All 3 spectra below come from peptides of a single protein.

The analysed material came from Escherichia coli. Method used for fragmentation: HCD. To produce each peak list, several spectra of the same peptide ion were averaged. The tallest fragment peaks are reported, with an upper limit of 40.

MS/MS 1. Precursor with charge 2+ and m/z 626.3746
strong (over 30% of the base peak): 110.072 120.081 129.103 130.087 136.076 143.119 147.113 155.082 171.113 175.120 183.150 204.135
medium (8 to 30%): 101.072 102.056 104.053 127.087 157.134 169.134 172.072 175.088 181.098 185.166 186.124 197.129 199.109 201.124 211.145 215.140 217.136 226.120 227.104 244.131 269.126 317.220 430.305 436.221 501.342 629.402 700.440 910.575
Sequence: AVNGPIAQALIGK
Probability: 0.99
Interpreted peaks: 101.072 Q immonium, 129.103 y1-H2O, 130.087 y1-NH3, 143.119 a2, 147.113 y1, 171.113 b2, 186.124 y2-H2O, 204.135 y2, 269.126 int. NGP, 317.220 y3, 430.305 y4, 501.342 y5, 629.402 y6, 700.440 y7, 910.575 y9

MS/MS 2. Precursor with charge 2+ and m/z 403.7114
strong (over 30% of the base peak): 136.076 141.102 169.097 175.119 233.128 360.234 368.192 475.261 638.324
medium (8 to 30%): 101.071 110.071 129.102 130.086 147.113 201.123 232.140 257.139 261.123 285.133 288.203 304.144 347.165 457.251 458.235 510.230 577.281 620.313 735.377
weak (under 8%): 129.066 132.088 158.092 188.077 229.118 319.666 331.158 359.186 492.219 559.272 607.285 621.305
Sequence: APYN[Deamidated]GRK
Probability: 0.99
Interpreted peaks: 129.102 y1-H2O, 130.086 y1-NH3, 136.076 Y immonium, 141.102 a2, 147.113 y1, 169.097 b2, 233.128 int. PY-CO, 261.123 int. PY, 319.666 y5^2, 360.234 y3, 368.192 y6^2, 457.251 y4-H2O, 458.235 y4-NH3, 475.261 y4, 492.219 int. YN[Deamidated]GR, 638.324 y5, 735.377 y6

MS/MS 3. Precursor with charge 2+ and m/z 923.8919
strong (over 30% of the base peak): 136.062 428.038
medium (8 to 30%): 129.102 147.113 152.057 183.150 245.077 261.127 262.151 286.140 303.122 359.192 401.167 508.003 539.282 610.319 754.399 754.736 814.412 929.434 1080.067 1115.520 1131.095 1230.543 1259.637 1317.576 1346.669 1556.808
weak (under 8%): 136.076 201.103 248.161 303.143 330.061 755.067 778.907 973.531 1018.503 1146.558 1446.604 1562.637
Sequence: DGLDESDWDGFAYQTK
Probability: 0.99
Interpreted peaks: 129.102 y1-H2O, 136.076 Y immonium, 147.113 y1, 248.161 y2, 286.140 b3, 359.192 y3-NH3, 401.167 b4, 539.282 y4, 610.319 y5, 814.412 y7, 929.434 y8, 1115.520 y9, 1230.543 y10, 1317.576 y11

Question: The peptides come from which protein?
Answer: Enolase (eno, P0A6P9).

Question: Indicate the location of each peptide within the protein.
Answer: AVNGPIAQALIGK (70-82), DGLDESDWDGFAYQTK (291-306), APYNGRK (420-426).

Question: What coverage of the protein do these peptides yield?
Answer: Covered: 36 of 432 residues = 8%.